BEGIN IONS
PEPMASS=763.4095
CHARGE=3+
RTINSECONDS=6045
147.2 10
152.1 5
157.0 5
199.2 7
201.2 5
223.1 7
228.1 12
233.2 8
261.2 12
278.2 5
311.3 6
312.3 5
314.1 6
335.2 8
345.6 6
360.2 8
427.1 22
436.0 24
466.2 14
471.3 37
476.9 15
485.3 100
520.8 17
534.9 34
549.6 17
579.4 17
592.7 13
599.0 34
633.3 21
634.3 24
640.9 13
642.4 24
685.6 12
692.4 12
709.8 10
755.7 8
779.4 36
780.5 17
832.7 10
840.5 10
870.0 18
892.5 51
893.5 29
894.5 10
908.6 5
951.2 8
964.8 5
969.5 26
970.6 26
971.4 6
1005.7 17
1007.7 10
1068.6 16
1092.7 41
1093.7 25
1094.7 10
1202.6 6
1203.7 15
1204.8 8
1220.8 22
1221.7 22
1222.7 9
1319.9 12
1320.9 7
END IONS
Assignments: 147.2 = y1; 278.2 = y2; 335.2 = y3; 466.2 = y4; 579.4 = y5; 692.4 = y6; 779.4 = y7; 892.5 = y8; 1005.7 = y9; 1092.7 = y10; 1220.8 = y11; 1319.9 = y12; 840.5 = y15²⁺; 436.0 = b7²⁺; 969.5 = b8; 485.3 = b8²⁺; 1068.6 = b9; 534.9 = b9²⁺; 599.0 = b10²⁺; 642.4 = b11²⁺; 755.7 = b13²⁺; 261.2 = y2-NH3; 1202.6 = y11-H2O; 1203.7 = y11-NH3; 780.5 = y7 13C; 893.5 = y8 13C; 1093.7 = y10 13C; 1204.8 = y11-NH3 13C; 1320.9 = y12 13C
Assignment: HKEQSPYVVQSIISLIMGMK - 0.99
Mods: none
Molecular formula: C102H170N26O29S2
Calculated mass: 2287.2068 Da
Backbone bonds with an ion: 14 of 19
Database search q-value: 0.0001
Source protein: Protein furry homolog (Fry, E9Q8I9)
Location: 256-275
Order taken from the database: H1-S5, P6-Y7

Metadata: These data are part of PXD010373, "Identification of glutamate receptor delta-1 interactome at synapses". Taxonomy: Mus musculus. The study maps proteins that bind the glutamate receptor delta-1 (GluD1) at developing synapses, to explain how it organises inhibitory synapses. GluD1 was immunoprecipitated from synaptic membrane fractions of postnatal day 15 mouse brains in three independent replicates, each compared with a control pull-down using total rabbit IgG. Conditions of this sample: strain: Swiss; material: brain synaptic membrane fraction; time: postnatal day 15; extract: immunoprecipitation, on-bead tryptic digest. Proteins were subjected to digestion with trypsin. The instrument was Orbitrap Fusion Lumos, and the fragmentation method was HCD. Low-resolution MS/MS; allow 0.5 m/z on fragment masses.